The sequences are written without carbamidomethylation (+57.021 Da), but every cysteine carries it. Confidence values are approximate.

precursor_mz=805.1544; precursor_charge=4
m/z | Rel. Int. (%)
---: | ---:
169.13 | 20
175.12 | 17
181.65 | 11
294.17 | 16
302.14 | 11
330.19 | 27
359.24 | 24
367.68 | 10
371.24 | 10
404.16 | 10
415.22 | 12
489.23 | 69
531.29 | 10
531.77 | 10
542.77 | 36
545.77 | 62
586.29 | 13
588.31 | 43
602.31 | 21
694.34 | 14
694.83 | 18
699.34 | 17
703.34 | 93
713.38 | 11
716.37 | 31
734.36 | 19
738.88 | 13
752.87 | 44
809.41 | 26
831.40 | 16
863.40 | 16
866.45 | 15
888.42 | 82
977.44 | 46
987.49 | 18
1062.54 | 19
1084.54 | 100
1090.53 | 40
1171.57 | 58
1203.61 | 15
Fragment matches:
m/z 175.12: y_1
m/z 294.17: b_2
m/z 302.14: internal SDV
m/z 359.24: y_3
m/z 367.68: b_6 2+
m/z 404.16: internal GCVS
m/z 415.22: internal ISDV
m/z 489.23: b_8 2+
m/z 531.29: y_5
m/z 542.77: y_11 2+
m/z 545.77: b_9 2+
m/z 586.29: y_12 2+
m/z 588.31: y_6
m/z 602.31: b_10 2+
m/z 694.34: b_12-H2O 2+
m/z 694.83: b_12-NH3 2+
m/z 699.34: y_7-NH3
m/z 703.34: b_12 2+
m/z 716.37: y_7
m/z 734.36: b_6
m/z 752.87: b_13 2+
m/z 809.41: b_14 2+
m/z 831.40: y_8
m/z 863.40: b_7
m/z 888.42: y_9
m/z 977.44: b_8
m/z 987.49: y_10
m/z 1062.54: a_9
m/z 1084.54: y_11
m/z 1090.53: b_9
m/z 1171.57: y_12
m/z 1203.61: b_10
Best match: RHPDLDENLISDVILGCVSPVGDQGGDIAR 99%
Formula: C135H221N41O48S | Monoisotopic mass: 3216.5833 Da | Error: +1.6 ppm | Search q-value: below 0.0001 | Protein match: Putative acyltransferase Rv0859 (fadA, O53871) | Protein positions: 42-71 | Taxon: Mycobacterium tuberculosis | Observed mass: 3216.588 Da | Order not shown by the fragments: R1-H2, P3-D6, S11-D12, L15-V18, G26-D27, I28-A29

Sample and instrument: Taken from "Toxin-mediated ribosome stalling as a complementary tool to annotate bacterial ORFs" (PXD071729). The sample material stems from Mycobacterium tuberculosis H37Rv. Proteins were digested with trypsin. What were the spectra measured on? Orbitrap Eclipse.